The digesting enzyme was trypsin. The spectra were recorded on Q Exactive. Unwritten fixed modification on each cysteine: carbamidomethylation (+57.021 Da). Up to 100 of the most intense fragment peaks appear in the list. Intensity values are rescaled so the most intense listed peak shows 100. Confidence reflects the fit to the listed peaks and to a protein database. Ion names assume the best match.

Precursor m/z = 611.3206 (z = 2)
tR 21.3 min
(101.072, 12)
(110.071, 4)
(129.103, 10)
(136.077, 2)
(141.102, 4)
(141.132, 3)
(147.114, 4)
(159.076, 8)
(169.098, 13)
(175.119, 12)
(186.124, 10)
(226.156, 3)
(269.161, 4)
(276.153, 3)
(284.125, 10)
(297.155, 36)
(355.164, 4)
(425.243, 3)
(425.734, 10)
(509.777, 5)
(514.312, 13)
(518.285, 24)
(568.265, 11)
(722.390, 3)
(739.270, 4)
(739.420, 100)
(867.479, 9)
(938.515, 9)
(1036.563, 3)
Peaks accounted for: 175.119 y1 +R, 514.312 y4 +PNK, 739.420 y6 +PQ, 867.479 y7 +Q, 938.515 y8 +A, 518.285 y9^2 +P, 284.125 b3 +DAP, 355.164 b4 +A, 722.390 y6-NH3, 425.734 y7-NH3^2, 509.777 y9-NH3^2, 159.076 a2, 141.102 int AP-CO, 169.098 int AP, 297.155 int PAQ, 101.072 immonium Q
Best match: DAPAQPQPNKR (prob. 99%)
PTMs: none
Precursor mass error: +0.4 ppm
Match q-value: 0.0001
Neutral mass: 1220.627 Da